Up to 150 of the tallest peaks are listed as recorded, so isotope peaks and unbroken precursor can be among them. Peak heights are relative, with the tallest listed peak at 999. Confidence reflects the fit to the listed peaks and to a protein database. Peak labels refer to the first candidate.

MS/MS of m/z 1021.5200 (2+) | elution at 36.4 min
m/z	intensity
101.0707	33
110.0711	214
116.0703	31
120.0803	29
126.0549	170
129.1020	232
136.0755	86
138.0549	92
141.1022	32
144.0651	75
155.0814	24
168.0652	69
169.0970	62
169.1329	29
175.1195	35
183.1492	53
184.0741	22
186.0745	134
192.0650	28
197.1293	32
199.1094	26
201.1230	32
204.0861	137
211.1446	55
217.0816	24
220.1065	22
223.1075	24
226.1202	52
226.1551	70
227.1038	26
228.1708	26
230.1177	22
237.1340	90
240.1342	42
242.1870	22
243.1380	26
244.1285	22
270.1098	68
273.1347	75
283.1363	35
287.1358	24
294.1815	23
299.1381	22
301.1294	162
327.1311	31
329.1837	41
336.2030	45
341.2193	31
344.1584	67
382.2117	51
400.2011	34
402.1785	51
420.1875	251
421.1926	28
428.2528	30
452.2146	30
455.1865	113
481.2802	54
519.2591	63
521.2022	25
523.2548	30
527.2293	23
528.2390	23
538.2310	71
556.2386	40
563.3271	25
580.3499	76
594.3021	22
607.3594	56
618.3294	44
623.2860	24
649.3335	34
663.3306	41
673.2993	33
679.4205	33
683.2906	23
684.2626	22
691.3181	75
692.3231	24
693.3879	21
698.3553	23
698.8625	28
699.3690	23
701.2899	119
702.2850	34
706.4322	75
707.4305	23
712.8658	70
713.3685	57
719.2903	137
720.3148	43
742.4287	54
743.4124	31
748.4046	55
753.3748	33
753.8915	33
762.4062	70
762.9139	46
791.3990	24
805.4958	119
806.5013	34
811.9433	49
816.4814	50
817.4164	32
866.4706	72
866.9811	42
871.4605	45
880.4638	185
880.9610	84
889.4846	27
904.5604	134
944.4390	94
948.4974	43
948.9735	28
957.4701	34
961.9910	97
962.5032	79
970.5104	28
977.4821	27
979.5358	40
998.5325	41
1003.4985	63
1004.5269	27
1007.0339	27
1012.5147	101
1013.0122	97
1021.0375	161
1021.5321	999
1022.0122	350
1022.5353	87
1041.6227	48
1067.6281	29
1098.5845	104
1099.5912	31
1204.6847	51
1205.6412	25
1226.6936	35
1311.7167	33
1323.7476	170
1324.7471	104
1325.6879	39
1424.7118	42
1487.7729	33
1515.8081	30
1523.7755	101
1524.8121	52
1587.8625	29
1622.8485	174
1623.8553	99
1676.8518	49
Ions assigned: {"420.1875": "y3", "519.2591": "y4", "618.3294": "y5", "1098.5845": "y10", "1226.6936": "y11", "1323.7476": "y12", "1587.8625": "y14", "155.0814": "b2", "270.1098": "b3", "327.1311": "b4", "455.1865": "b5", "556.2386": "b6", "719.2903": "b7", "944.4390": "b9", "663.3306": "b13^2", "1424.7118": "b14", "712.8658": "b14^2", "1523.7755": "b15", "762.4062": "b15^2", "1622.8485": "b16", "811.9433": "b16^2", "880.4638": "b17^2", "961.9910": "b18^2", "402.1785": "y3-H2O", "538.2310": "b6-H2O", "701.2899": "b7-H2O", "753.8915": "b15-NH3^2", "871.4605": "b17-H2O^2", "299.1381": "a4", "1012.5147": "parent-H2O^2", "226.1551": "internal-PK", "237.1340": "internal-VH", "273.1347": "internal-HY-CO", "287.1358": "internal-GQT", "301.1294": "internal-HY", "336.2030": "internal-VVH", "382.2117": "internal-PGQV", "400.2011": "internal-VHY", "481.2802": "internal-PGQVV", "580.3499": "internal-PGQVVV", "607.3594": "internal-PKPGQV", "101.0707": "Q immonium", "110.0711": "H immonium", "136.0755": "Y immonium", "421.1926": "y3+i", "713.3685": "b14^2+i", "762.9139": "b15^2+i", "880.9610": "b17^2+i", "1013.0122": "parent-H2O^2+i", "1099.5912": "y10+i", "1324.7471": "y12+i", "1623.8553": "b16+i"}
Rank 1: PGDGQTYPKPGQVVVVHYT, firm, 99%
Modifications: none; Calculated mass: 2041.0269 Da; Precursor error: -0.7 ppm; Share of listed intensity explained: 42%; Backbone bonds with an ion: 14 of 18; Observed mass: 2041.025 Da; Order not fixed by the main ion series: P1-G2, P10-V13

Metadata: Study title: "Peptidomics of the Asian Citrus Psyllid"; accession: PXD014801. The sample under study is from Diaphorina citri. A protease was not used on the sample before the peptides were measured. Tandem mass spectra were obtained on Orbitrap Fusion Lumos.